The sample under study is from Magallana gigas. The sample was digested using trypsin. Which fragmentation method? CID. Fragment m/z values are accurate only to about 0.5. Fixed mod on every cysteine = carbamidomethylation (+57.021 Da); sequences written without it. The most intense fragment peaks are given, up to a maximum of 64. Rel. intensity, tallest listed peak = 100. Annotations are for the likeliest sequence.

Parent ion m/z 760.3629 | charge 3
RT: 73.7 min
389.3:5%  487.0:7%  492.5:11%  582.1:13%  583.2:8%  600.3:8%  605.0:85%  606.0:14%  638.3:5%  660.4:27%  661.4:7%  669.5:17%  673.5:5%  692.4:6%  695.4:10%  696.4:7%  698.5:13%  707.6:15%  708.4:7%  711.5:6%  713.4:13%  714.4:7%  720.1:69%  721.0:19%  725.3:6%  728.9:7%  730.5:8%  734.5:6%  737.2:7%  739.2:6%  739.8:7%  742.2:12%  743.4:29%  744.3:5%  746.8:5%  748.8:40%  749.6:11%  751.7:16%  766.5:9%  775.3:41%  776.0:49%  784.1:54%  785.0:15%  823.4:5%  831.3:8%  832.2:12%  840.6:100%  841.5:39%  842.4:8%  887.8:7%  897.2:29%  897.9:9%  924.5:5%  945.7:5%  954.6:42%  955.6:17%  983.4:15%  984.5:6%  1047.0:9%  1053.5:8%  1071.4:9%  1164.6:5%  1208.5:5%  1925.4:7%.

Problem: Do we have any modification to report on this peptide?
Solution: Yes, modified as follows: methylation on E15.

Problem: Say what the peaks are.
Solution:
  983.4 y8
  492.5 y8++
  1208.5 y10 +PQ
  605.0 y10++
  669.5 y11++ +E
  720.1 y12++ +T
  784.1 y13++ +Q
  840.6 y14++ +L
  897.2 y15++ +L
  954.6 y16++ +D
  1047.0 y18++ +GQ
  698.5 y18+++
  487.0 b5
  600.3 b6 +L
  713.4 b7 +L
  1071.4 b10 +QTE
  660.4 y11-H2O++
  831.3 y14-H2O++
  945.7 y16-H2O++
  695.4 b7-H2O
  823.4 b8-H2O
  924.5 b9-H2O
  1053.5 b19++ or b10-H2O
  714.4 b7 isotope
  984.5 y8 isotope

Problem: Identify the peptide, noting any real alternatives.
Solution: ADGQDLLQTEPQPHE[Methyl]LCGTR - 85%